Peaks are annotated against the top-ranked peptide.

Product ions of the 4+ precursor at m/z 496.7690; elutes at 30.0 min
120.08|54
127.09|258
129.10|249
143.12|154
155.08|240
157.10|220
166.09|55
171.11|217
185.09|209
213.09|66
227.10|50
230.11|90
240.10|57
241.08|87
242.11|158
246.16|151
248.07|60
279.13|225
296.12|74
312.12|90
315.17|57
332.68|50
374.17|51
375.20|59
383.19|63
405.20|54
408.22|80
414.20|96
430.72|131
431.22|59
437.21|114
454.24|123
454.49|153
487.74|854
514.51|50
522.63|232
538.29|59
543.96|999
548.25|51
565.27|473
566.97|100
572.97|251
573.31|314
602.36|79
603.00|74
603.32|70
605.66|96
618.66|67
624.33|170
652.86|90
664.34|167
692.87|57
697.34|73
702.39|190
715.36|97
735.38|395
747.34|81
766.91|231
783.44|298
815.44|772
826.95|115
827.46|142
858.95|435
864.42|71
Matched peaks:
246.16: y2
375.20: y3
602.36: y5
603.32: y10++
652.86: y11++
702.39: y12++
766.91: y13++
815.44: y14++
543.96: y14+++
858.95: y15++
572.97: y15+++
454.24: y16++++
624.33: y17+++
171.11: b2
783.44: y14-CH4SO++
826.95: y15-CH4SO++
143.12: a2
242.11: int. GPS
454.49: y16++++ isotope
573.31: y15+++ isotope
827.46: y15-CH4SO++ isotope
ID: IGPSPEVVRKM(ox)GDKVEAR - very strong, 99%
PTMs: oxidation on M11
Molecular formula: C84H146N26O27S
Share of listed intensity explained: 47%
Bond coverage: 11 of 17

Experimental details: Origin (species): Homo sapiens. Fragmentation = HCD.